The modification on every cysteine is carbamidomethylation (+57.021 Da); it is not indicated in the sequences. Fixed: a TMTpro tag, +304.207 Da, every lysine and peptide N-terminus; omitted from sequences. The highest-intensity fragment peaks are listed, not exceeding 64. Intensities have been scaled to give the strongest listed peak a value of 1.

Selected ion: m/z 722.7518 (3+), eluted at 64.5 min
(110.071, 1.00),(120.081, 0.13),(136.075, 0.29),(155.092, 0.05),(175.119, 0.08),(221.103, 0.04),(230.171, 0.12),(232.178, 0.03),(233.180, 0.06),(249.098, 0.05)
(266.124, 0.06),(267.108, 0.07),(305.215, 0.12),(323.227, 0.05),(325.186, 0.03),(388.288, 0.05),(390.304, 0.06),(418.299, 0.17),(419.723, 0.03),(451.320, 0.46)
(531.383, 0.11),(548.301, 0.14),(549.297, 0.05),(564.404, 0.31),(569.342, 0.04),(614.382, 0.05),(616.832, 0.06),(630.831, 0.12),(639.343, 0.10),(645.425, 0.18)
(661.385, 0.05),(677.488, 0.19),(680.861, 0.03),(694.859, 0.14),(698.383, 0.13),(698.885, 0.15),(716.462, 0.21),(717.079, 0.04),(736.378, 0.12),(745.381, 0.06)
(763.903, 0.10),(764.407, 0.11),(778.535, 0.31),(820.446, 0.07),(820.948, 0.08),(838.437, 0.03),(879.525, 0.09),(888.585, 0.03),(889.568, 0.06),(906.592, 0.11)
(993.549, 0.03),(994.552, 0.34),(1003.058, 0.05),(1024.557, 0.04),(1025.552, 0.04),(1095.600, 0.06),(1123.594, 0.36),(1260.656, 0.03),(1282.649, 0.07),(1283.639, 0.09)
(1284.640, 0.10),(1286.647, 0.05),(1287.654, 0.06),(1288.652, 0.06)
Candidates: {"LLNAYDEHQTLLK": "near certain"}
Modifications: only the fixed ones
Calculated monoisotopic mass: 2165.2341 Da
Mass error: -0.3 ppm
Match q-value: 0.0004
Source protein: Pre-mRNA-processing factor 39 (PRPF39, Q86UA1)
Assigned peaks: Imm-H 110.071, Imm-Y 136.075, int. EH-H2O 249.098, int. HQ 266.124, int. EH 267.108, whole tag 305.215, a1 390.304, b1 418.299, y1 451.320, b2 531.383, y2 564.404, b8^2 630.831, b3 645.425, y3 677.488, b9^2 694.859, b4 716.462, parent-NH3^3 717.079, b10-H2O^2 736.378, b10^2 745.381, y4 778.535, b5 879.525, y5-H2O 888.585, y5-NH3 889.568, y5 906.592, b6 994.552, a7 1095.600, b7 1123.594, b8 1260.656

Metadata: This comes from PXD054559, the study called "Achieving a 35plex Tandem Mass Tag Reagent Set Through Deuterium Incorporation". Sample: Homo sapiens. Recorded for this sample: material: cells. The sample was digested using trypsin. Peptide fragmentation: HCD.